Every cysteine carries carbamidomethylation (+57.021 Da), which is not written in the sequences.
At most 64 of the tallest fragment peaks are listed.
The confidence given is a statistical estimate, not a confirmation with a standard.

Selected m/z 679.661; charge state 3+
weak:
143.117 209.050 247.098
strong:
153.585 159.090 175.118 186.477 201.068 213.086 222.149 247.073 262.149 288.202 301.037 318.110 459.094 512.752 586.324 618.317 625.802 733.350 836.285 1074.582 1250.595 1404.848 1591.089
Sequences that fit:
1. MDAWIGLPEYKDNLESR	0.99
Modifications: none | Theoretical neutral mass: 2035.9673 Da | Explained intensity: 56% | Cleavages seen: 8 of 16 | From protein: Putative phytochrome sensor protein (NITMOv2_0464, A0A0K2G7K2) | Location: 404-420 | Taxon: Nitrospira moscoviensis
What each peak is: 625.802 = y10^2, 247.073 = b2, 1250.595 = y10, 159.090 = W immonium, 733.350 = y6, 618.317 = y5, 262.149 = y2, 175.118 = y1, 318.110 = b3, 512.752 = y8^2

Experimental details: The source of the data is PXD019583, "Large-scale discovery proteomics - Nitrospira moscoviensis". Source species: Nitrospira moscoviensis. The sample: run type: fraction series; strain: M-1; genome: NZ_CP011801.1; material: cells; medium: NOB mineral salts medium with nitrite; setting: membrane bioreactor, steady state; extract: soluble protein fraction, high pH reversed-phase fractionated; fraction: high pH fraction 5. The protease here was trypsin. The peptides were measured on Q Exactive.